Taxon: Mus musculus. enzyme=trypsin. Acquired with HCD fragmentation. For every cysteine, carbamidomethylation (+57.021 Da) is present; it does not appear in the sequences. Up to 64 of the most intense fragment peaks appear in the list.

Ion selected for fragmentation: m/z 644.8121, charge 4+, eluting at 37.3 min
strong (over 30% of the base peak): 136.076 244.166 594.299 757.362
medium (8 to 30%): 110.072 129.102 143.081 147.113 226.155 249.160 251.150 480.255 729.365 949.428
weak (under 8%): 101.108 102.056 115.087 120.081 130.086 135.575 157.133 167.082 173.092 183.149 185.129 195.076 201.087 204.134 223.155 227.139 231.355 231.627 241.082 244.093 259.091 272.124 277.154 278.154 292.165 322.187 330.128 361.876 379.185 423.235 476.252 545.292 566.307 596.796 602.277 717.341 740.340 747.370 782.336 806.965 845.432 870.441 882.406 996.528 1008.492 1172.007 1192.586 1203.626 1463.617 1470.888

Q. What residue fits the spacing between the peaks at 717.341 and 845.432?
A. The match is lysine (K): gap 128.091, residue mass 128.095.

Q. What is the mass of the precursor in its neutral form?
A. Result 2575.219 Da; calc: (m/z − 1.00728) × 4.

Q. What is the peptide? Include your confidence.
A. HLATGNYLAAEENPSYKGDVSDPK
Certainty: secure, 99%

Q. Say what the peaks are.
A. immonium Y at 136.076 | y2 at 244.166 | b6 at 594.299 | b7 at 757.362 | y1-H2O at 129.102 | y2-H2O at 226.155 | y1 at 147.113 | b2 at 251.150 | int YL-CO at 249.160 | immonium H at 110.072 | int AA at 143.081 | a7 at 729.365 | b5 at 480.255 | b3 at 322.187 | int LA-CO at 157.133 | int AAE at 272.124 | a2 at 223.155 | int LA at 185.129 | int AT at 173.092 | int AA-CO at 115.087 | int AE at 201.087 | y1-NH3 at 130.086 | int YL at 277.154 | b7++ at 379.185 | int EE at 259.091 | immonium E at 102.056 | y11++ at 596.796 | int EE-H2O at 241.082 | int AEE at 330.128 | y7 at 717.341 | y11 at 1192.586 | b8 at 870.441 | y8 at 845.432 | b4 at 423.235 | immonium K at 101.108 | b7-NH3 at 740.340 | int PSYK at 476.252 | int YK at 292.165 | int EN at 244.093 | y5 at 545.292 | a6 at 566.307 | b5-H2O++ at 231.627 | y2-NH3 at 227.139 | y9 at 1008.492

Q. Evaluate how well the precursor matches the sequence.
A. The error is +0.1 ppm, given a calculated m/z of 644.8120.

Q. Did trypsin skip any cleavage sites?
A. n = 1; after K17.

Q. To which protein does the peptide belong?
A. Inositol 1,4,5-trisphosphate-gated calcium channel ITPR3 (Itpr3, P70227), residues 308 to 331.

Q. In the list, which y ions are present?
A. y1, y2, y5, y7, y8, y9 and y11.